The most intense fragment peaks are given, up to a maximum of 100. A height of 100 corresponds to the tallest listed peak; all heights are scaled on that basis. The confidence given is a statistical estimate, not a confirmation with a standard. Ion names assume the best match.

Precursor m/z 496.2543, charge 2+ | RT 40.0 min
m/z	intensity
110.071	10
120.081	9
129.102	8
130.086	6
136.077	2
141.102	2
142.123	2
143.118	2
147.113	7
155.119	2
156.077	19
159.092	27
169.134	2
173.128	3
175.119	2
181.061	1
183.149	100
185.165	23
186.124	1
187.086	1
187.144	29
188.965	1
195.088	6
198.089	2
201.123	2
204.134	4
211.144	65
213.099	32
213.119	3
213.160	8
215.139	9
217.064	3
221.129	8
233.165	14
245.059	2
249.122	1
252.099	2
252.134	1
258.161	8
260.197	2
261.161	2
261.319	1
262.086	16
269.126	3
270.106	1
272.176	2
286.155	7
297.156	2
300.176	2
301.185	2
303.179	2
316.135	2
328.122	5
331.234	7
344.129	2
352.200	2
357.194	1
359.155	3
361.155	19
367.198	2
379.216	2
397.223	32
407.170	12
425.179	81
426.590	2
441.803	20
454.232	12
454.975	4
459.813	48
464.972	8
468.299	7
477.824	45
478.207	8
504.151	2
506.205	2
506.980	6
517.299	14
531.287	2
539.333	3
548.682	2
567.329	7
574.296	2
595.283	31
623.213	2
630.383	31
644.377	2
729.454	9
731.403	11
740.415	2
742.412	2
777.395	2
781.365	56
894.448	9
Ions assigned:
110.071 → immonium H
156.077 → y1
159.092 → immonium W
183.149 → a2
195.088 → y2-H2O
211.144 → b2
213.099 → y2
258.161 → internal WV-CO
286.155 → internal WV
328.122 → y3
357.194 → internal WVA
379.216 → b3-H2O
397.223 → b3
407.170 → y4-H2O
425.179 → y4
478.207 → y5-H2O
539.333 → a5
567.329 → b5
595.283 → y6
781.365 → y7
894.448 → y8
Peptide: PLWVAPDGH (confident)
Theoretical neutral mass: 990.4923 Da; Error: +1.7 ppm; Backbone bonds with an ion: 7 of 8; Organism: Homo sapiens; Order not shown by the fragments: V4-A5

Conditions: Organism of origin: Homo sapiens. Precursor fragmentation: HCD.